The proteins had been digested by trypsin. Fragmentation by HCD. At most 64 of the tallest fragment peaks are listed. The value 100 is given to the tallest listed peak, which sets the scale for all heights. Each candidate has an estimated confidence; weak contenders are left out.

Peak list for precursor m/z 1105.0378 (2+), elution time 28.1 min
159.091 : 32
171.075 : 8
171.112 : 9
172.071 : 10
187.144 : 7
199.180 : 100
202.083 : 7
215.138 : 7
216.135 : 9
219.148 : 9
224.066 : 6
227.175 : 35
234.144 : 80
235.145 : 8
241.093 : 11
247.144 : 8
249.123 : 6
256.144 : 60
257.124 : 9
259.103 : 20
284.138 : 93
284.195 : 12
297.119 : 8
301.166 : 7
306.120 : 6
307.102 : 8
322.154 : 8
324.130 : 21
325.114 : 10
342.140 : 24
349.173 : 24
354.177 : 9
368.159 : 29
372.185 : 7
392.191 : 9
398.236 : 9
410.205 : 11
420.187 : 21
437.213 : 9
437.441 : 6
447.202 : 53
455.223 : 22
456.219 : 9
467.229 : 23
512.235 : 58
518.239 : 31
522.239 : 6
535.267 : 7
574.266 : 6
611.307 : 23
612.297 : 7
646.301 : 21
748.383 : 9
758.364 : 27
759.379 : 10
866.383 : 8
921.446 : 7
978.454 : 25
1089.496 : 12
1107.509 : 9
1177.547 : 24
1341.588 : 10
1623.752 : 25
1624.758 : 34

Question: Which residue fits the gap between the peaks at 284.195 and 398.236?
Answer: The observed gap, 114.041, agrees with the residue mass of asparagine (N), 114.043.

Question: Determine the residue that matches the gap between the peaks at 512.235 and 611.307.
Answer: For a gap of 99.072, the match is valine (V), with residue mass 99.068.

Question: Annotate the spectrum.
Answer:
* 234.14 = y2
* 349.17 = y3
* 512.24 = y4
* 611.31 = y5
* 758.36 = y6
* 921.45 = y7
* 978.45 = y8
* 1177.55 = y10
* 1623.75 = y13
* 227.18 = b2
* 284.20 = b3
* 398.24 = b4
* 216.14 = y2-H2O
* 1089.50 = y9-NH3
* 199.18 = a2
* 171.11 = internal IG
* 172.07 = internal GN
* 202.08 = internal NS
* 219.15 = internal FV-CO
* 241.09 = internal GNS-H2O
* 247.14 = internal FV
* 256.14 = internal PW-CO
* 257.12 = internal AQG
* 259.10 = internal GNS
* 284.14 = internal PW
* 368.16 = internal GYF
* 372.19 = internal IGNS
* 410.21 = internal YFV
* 420.19 = internal YAQG
* 447.20 = internal PWY
* 467.23 = internal GYFV
* 518.24 = internal PWYA
* 646.30 = internal PWYAQ
* 159.09 = immonium W
* 1624.76 = y13 M+1

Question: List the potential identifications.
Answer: {"IIGNSTPWYAQGYFVYDSK": "99%"}

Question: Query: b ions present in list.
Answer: b2, b3 and b4.

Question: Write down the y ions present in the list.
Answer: y2, y3, y4, y5, y6, y7, y8, y10 and y13.

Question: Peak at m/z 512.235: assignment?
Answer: The signal at m/z 512.235 corresponds to y4, namely the last 4 residues (YDSK), charge 1+.